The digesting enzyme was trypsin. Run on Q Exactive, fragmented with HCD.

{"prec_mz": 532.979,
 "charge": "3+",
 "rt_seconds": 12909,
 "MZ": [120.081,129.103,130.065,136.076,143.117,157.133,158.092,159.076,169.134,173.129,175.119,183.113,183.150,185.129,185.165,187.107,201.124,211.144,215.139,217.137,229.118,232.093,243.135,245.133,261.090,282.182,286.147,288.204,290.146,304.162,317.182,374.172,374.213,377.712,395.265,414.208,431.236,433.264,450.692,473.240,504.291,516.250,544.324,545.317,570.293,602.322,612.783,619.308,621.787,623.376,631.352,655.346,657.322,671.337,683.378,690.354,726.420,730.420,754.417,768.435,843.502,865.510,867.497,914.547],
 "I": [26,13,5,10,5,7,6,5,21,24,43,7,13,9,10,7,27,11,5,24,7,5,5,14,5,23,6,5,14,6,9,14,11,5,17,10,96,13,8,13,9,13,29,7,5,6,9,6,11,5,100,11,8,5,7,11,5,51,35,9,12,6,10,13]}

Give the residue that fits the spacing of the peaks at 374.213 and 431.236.
A residue mass of 57.021, that of glycine (G), matches the observed gap of 57.023.

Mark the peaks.
175.119 (y1), 374.213 (y3), 431.236 (y4), 544.324 (y5), 631.352 (y6), 730.420 (y7), 843.502 (y8), 914.547 (y9), 245.133 (b2), 374.172 (b3), 473.240 (b4), 570.293 (b5), 683.378 (b6), 754.417 (b7), 867.497 (b8), 158.092 (y1-NH3), 286.147 (y2-NH3), 414.208 (y4-NH3), 217.137 (a2), 726.420 (a7), 157.133 (internal IA-CO), 173.129 (internal SL-CO), 183.113 (internal SL-H2O), 183.150 (internal PI-CO), 185.129 (internal IA), 187.107 (internal VS), 201.124 (internal SL), 211.144 (internal PI), 229.118 (internal EV), 261.090 (internal ME), 282.182 (internal PIA), 395.265 (internal PIAI)

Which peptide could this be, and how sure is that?
LMEVPIAIVSLGAQR, 0.99